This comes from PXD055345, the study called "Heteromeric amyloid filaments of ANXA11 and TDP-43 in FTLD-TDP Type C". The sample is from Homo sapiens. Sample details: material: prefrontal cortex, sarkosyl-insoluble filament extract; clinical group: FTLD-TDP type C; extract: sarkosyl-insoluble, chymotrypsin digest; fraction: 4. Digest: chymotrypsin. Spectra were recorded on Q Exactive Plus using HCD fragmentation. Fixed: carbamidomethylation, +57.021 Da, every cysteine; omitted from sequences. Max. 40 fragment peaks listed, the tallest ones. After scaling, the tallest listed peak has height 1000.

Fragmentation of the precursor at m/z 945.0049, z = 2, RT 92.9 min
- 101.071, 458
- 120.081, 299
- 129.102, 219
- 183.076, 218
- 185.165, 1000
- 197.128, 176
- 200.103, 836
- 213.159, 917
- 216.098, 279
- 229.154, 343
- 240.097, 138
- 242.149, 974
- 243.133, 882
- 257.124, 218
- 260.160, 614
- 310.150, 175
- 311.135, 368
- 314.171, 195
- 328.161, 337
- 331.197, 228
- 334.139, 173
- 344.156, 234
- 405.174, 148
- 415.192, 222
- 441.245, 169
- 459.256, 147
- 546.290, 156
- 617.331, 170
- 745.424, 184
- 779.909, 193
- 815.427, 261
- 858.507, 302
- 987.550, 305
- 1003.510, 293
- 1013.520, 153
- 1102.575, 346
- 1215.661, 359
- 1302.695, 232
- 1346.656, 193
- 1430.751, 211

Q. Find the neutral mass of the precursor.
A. 1887.995 Da. Working: subtract the proton mass 1.00728 from the m/z, then multiply by 2.

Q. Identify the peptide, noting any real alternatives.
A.
- IVFGEAKIEDLSQQAQL - 0.99

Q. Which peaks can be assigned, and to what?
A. 185.165 a2; 242.149 y2-H2O; 213.159 b2; 243.133 y2-NH3; 200.103 internal QA; 260.160 y2; 101.071 imm(Q); 1215.661 b11; 1102.575 b10; 328.161 internal QQA; 987.550 b9; 858.507 b8; 120.081 imm(F); 216.098 internal SQ; 815.427 b15(2+); 344.156 internal SQQ; 1302.695 b12; 331.197 y3; 415.192 internal SQQA; 257.124 internal QQ; 1430.751 b13; 314.171 y3-NH3; 779.909 b14(2+); 745.424 b7; 334.139 internal FGE; 617.331 b6; 441.245 y4-H2O; 546.290 b5; 405.174 internal FGEA; 459.256 y4

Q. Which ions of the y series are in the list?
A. y2, y3 and y4.

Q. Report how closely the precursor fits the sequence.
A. Theoretical m/z 945.0044; mass error +0.6 ppm.